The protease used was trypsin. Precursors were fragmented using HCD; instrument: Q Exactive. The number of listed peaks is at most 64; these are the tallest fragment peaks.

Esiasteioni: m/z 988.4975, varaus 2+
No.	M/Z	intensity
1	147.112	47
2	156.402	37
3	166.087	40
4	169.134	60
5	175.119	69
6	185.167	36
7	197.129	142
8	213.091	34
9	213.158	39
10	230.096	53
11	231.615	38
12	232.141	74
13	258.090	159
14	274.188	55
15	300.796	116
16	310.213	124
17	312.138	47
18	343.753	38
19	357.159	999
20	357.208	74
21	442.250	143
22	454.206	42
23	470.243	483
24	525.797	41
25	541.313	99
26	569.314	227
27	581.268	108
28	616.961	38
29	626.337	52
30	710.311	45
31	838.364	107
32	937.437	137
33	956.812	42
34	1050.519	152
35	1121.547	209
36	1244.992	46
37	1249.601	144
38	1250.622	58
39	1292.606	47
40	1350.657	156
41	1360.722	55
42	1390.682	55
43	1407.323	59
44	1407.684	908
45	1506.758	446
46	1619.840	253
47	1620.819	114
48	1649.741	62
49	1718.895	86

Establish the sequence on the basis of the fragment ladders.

The uncharged mass of the precursor at m/z 988.4975 (2+) is 1974.980 Da.

y ions, from the C-terminus, starting at water plus a proton (19.018):
y1 175.119: +156.101 = R
y2 232.141: +57.022 = G
y(n) 581.268: +349.127 = tentatively W + Y, order unknown
y(n) 710.311: +129.043 = E
y(n) 838.364: +128.053 = Q
y(n) 937.437: +99.073 = V
y(n) 1050.519: +113.082 = L/I
y(n) 1121.547: +71.028 = A
y(n) 1350.657: +229.110 = tentatively Q + T, order unknown
y(n) 1407.684: +57.027 = G
y(n) 1506.758: +99.074 = V
y(n) 1619.840: +113.082 = L/I
y(n) 1718.895: +99.055 = V
Last y ion to MH+: 257.09 = tentatively C(+57.02) + P, or E + Q, order unknown

Reading from the N-terminal end, the b series starts at a proton (1.007):
b2 258.090: +257.083 = tentatively C(+57.02) + P, or E + Q, order unknown
b3 357.159: +99.069 = V
b4 470.243: +113.084 = L/I
b5 569.314: +99.071 = V
b6 626.337: +57.023 = G

That gives <257.083>VLVG<229.110>ALVQE<349.127>GR; these steps do not settle the rest. I and L are not distinguished.

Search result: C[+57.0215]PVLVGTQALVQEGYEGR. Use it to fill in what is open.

257.083: C[+57.0215]P, 257.083 by calculation
229.110: TQ, 229.106 by calculation
349.127: GYE, 349.127 by calculation
The peptide's calculated mass is 1974.983 Da.

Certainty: 0.99
Matched peaks: 357.159 is b3, 1407.684 is y13, 470.243 is b4, 1506.758 is y14, 1619.840 is y15, 569.314 is b5, 1121.547 is y10, 258.090 is b2, 1350.657 is y12, 1050.519 is y9, 442.250 is a4, 197.129 is internal PV, 937.437 is y8, 310.213 is internal PVL, 581.268 is y5, 838.364 is y7, 541.313 is a5, 1718.895 is y16, 232.141 is y2, 175.119 is y1, 169.134 is internal PV-CO, 230.096 is a2, 626.337 is b6, 710.311 is y6, 213.158 is internal VL, 185.167 is internal VL-CO